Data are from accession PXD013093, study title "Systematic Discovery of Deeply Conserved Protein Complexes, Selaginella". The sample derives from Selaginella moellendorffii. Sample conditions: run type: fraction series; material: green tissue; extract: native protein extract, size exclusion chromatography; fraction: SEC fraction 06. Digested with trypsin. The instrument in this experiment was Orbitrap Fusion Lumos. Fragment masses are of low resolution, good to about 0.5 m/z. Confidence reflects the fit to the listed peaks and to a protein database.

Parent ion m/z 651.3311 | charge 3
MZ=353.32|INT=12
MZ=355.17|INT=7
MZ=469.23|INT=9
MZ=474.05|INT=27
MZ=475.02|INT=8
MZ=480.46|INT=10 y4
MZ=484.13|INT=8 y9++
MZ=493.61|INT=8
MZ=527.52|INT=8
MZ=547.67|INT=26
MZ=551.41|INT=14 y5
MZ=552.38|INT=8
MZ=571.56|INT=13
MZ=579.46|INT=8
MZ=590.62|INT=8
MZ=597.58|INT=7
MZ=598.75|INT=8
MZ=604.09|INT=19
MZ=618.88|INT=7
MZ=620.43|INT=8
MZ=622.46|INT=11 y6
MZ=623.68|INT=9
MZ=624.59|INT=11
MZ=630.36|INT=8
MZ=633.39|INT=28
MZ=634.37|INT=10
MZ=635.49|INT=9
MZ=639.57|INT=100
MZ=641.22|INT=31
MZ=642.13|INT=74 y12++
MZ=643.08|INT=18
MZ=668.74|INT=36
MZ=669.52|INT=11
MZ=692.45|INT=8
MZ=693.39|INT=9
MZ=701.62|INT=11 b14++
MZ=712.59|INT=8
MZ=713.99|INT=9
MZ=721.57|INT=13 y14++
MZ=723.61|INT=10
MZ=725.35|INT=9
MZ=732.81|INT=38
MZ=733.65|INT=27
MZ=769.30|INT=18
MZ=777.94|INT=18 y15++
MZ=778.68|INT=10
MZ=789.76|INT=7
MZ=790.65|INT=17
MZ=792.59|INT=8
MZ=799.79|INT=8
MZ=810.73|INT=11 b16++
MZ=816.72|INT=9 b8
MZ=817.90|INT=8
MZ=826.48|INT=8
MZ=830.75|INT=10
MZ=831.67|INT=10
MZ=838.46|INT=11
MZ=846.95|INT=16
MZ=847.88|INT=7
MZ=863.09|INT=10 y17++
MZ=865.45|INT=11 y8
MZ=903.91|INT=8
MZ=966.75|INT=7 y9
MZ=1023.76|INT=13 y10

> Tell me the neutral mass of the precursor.
(m/z − 1.00728) × 3 = 1950.971 Da.

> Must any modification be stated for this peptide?
Yes. Modification(s): oxidation on M16.

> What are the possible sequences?
QVAVLSAFLGTDQAAM[+15.9949]DAK (99%)

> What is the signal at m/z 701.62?
m/z: 701.62 | Ion: b14++ | Description: the first 14 residues (QVAVLSAFLGTDQA), charge 2+